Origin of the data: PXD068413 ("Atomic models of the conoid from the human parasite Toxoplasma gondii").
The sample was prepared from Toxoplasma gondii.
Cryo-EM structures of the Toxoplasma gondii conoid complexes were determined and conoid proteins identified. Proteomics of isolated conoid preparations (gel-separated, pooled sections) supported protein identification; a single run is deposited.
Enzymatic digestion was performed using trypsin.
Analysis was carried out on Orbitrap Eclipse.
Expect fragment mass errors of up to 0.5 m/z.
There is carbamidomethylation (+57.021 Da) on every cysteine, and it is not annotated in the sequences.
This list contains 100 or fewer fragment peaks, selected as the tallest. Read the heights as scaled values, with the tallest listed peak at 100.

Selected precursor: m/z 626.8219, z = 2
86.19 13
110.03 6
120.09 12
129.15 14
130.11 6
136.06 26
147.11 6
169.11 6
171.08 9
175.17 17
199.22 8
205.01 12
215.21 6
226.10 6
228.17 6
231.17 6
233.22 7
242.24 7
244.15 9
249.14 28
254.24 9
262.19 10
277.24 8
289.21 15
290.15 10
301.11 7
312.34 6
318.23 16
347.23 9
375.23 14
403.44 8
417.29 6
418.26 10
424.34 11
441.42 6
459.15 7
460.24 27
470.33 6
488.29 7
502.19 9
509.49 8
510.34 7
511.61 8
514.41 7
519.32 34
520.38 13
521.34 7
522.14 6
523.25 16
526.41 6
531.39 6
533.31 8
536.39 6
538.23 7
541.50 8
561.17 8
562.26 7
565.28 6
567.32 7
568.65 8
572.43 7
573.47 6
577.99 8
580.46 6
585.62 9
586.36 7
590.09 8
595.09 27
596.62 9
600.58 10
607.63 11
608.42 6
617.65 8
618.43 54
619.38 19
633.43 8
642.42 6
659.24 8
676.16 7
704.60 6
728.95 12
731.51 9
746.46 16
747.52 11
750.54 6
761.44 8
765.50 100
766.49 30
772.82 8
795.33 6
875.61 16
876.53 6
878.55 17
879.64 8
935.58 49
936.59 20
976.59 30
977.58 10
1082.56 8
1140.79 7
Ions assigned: 175.17 y1, 289.21 y2, 418.26 y3, 519.32 y4, 618.43 y5, 765.50 y6, 878.55 y7, 935.58 y8, 1082.56 y9, 171.08 b2, 318.23 b3, 375.23 b4, 488.29 b5, 470.33 b5-H2O, 347.23 a4, 120.09 imm. F, 520.38 y4 13C, 619.38 y5 13C, 766.49 y6 13C, 879.64 y7 13C, 936.59 y8 13C
Best match: LGM[+15.9949]GLFVTENR - high
PTMs: oxidation on M3; Monoisotopic mass: 1251.6282 Da; Error: +0.9 ppm; Share of listed intensity explained: 39%; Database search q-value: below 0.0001; Source protein: Serine/threonine-protein phosphatase (TGME49_251850, S8GAA8); Location: 66-76; Observed mass: 1251.629 Da